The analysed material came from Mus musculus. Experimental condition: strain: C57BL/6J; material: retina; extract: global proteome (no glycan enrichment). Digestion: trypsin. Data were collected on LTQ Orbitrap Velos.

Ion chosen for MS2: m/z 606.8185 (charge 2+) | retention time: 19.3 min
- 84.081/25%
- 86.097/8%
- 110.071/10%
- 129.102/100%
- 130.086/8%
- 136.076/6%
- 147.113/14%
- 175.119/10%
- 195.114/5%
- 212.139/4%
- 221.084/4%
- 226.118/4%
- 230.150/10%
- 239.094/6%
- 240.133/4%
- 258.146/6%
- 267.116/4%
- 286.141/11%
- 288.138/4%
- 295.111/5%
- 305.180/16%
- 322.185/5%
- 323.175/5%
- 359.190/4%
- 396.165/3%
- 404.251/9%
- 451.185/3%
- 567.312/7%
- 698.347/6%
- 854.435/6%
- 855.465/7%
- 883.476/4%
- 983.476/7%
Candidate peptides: {"TKEGVMYVGTK": "99%"}
PTMs: none
Calculated monoisotopic mass: 1211.6220 Da
Precursor error: +0.4 ppm
Matched intensity: 74%
Cleavages seen: 7 of 10
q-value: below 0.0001
Marked peaks: [(84.081, "imm. K-NH3"), (129.102, "y1-H2O"), (130.086, "y1-NH3"), (136.076, "imm. Y"), (147.113, "y1"), (212.139, "b2-H2O"), (230.150, "b2"), (258.146, "b5(2+)"), (286.141, "int EGV"), (288.138, "int GVM"), (305.180, "y3"), (359.190, "b3"), (404.251, "y4"), (567.312, "y5"), (698.347, "y6"), (854.435, "y8"), (983.476, "y9")]